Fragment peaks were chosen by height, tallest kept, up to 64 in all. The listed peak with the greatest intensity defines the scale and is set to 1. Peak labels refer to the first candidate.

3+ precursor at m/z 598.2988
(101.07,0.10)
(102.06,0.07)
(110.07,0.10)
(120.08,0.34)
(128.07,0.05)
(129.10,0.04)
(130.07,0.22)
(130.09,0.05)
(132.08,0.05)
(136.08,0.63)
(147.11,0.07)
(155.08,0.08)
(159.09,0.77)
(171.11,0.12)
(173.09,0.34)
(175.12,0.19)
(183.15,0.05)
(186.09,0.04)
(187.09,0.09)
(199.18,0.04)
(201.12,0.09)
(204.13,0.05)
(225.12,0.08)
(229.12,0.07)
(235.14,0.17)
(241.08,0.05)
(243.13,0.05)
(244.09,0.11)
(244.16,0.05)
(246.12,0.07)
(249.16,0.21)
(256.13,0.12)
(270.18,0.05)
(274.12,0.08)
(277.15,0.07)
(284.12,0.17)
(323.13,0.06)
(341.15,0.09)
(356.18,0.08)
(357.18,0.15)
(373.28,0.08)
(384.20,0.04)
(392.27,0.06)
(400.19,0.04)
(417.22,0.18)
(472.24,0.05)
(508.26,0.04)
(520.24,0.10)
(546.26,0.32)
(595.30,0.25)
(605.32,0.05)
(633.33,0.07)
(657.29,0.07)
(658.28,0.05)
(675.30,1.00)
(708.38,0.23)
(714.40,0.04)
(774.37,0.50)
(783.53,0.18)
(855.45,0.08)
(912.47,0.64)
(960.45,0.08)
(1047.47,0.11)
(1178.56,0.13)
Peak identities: 101.07 is imm Q, 102.06 is imm E, 136.08 is imm Y, 159.09 is imm W, 175.12 is y1+, 201.12 is int LS, 229.12 is int DL, 244.09 is int QD, 246.12 is int SW-CO, 249.16 is a2+, 274.12 is int SW, 277.15 is b2+, 357.18 is int IQD, 400.19 is y3-NH3+, 417.22 is y3+, 520.24 is b4+, 546.26 is y4+, 605.32 is a5+, 633.33 is b5+, 657.29 is y5-H2O+, 658.28 is y5-NH3+, 675.30 is y5+, 774.37 is y6+, 960.45 is y7+, 1047.47 is y8+
Suggested sequence: YIQDLLSWVEENQR (99%)
Modified residues: none
Chemical formula: C80H121N21O26
Error: -2.6 ppm
Explained intensity: 53%
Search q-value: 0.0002
Protein: Plectin (pleca, A0A8M9P1W1)
Protein's organism: Danio rerio

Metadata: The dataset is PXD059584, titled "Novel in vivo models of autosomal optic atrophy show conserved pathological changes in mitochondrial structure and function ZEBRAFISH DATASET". Species sampled: Danio rerio. Protease used: trypsin. The mass spectrometer used for acquisition was Q Exactive. Charge deconvolution was applied to those fragments whose charge was readable.